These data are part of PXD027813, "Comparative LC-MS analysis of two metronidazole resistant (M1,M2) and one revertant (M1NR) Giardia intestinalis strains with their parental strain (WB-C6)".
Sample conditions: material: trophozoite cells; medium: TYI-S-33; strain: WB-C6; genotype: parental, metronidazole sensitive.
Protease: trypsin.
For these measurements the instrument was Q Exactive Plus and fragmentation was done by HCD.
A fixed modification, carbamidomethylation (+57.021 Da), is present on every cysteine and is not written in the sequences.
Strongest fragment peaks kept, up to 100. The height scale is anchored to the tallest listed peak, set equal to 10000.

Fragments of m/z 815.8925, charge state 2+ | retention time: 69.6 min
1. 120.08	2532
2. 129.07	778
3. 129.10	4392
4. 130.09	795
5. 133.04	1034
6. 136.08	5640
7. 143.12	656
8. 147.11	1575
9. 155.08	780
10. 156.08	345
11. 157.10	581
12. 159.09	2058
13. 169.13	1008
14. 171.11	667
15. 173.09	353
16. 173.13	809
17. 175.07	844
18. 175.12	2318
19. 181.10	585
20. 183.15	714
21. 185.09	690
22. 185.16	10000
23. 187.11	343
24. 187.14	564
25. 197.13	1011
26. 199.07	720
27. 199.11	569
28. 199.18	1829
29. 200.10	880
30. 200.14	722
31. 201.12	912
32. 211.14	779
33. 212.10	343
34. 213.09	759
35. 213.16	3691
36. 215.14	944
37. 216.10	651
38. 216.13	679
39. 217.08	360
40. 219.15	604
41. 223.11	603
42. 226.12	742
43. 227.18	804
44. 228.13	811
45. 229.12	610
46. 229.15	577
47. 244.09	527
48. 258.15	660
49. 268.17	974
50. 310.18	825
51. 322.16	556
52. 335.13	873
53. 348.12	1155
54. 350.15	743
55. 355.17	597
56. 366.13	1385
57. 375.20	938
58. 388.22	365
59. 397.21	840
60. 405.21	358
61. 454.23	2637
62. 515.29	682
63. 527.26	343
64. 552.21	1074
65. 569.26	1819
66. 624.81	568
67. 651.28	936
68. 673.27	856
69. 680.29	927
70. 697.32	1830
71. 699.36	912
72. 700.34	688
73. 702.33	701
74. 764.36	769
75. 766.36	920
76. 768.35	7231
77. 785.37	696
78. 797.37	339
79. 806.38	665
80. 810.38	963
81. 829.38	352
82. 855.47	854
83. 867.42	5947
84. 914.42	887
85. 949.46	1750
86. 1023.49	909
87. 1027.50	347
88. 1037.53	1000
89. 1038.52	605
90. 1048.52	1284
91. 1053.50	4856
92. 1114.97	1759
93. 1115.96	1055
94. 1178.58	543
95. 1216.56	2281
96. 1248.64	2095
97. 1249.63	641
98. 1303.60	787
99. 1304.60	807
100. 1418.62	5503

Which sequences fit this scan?
VLN(deam)SYWVAQDGSYK - very strong, 99%

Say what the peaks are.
{"147.11": "y1 +K", "310.18": "y2 +Y", "397.21": "y3 +S", "454.23": "y4 +G", "569.26": "y5 +D", "697.32": "y6 +Q", "768.35": "y7 +A", "867.42": "y8 +V", "1053.50": "y9 +W", "527.26": "y9^2", "1216.56": "y10 +Y", "1303.60": "y11 +S", "1418.62": "y12 +N(deam)", "766.36": "y13^2 +L", "213.16": "b2 +VL", "764.36": "b6", "129.10": "y1-H2O", "130.09": "y1-NH3", "680.29": "y6-NH3", "185.16": "a2", "143.12": "internal-VA-CO", "171.11": "internal-VA", "200.10": "internal-AQ", "201.12": "internal-LN(deam)-CO", "216.10": "internal-QD-CO", "229.12": "internal-LN(deam)", "244.09": "internal-QD", "322.16": "internal-YW-CO", "348.12": "internal-N(deam)SY-H2O", "350.15": "internal-YW", "366.13": "internal-N(deam)SY", "552.21": "internal-N(deam)SYW", "136.08": "Imm-Y", "159.09": "Imm-W", "1304.60": "y11 iso1"}

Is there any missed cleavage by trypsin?
Missed cleavages: none.

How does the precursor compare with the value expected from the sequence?
Computed m/z 815.8910, giving +1.8 ppm error.

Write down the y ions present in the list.
y1, y2, y3, y4, y5, y6, y7, y8, y9, y10, y11, y12 and y13.

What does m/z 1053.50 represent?
Peak m/z 1053.50 -> y9: the last 9 residues (WVAQDGSYK), charge 1+.